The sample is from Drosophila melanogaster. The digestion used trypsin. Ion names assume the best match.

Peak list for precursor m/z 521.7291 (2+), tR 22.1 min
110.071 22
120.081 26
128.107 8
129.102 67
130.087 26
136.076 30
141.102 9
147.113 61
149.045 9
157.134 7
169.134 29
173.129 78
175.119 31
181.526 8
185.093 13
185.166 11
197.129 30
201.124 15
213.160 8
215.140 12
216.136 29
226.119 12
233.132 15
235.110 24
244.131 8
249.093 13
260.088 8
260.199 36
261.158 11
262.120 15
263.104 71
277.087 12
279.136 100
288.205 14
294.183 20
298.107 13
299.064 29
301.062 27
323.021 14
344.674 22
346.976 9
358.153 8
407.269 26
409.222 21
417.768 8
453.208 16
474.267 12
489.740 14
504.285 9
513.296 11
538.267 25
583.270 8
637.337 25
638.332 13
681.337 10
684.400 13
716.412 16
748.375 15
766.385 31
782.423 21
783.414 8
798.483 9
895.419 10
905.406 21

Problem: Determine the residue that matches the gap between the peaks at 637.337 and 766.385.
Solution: The gap amounts to 129.048; the matching residue is glutamate (E) at residue mass 129.043.

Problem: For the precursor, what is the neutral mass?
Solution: Using (m/z − 1.00728) × 2, the mass is 1041.444 Da.

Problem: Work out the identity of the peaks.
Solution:
- y1+ +R, 175.119
- y3+ +SF, 409.222
- y4+ +E, 538.267
- y5+ +V, 637.337
- y6+ +E, 766.385
- y7+ +E, 895.419
- b2+ +M(+15.99)E, 277.087
- y6-H2O+, 748.375
- a2+, 249.093
- imm(F), 120.081

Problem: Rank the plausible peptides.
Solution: M(+15.99)EEVESFR
Posterior probability: 99%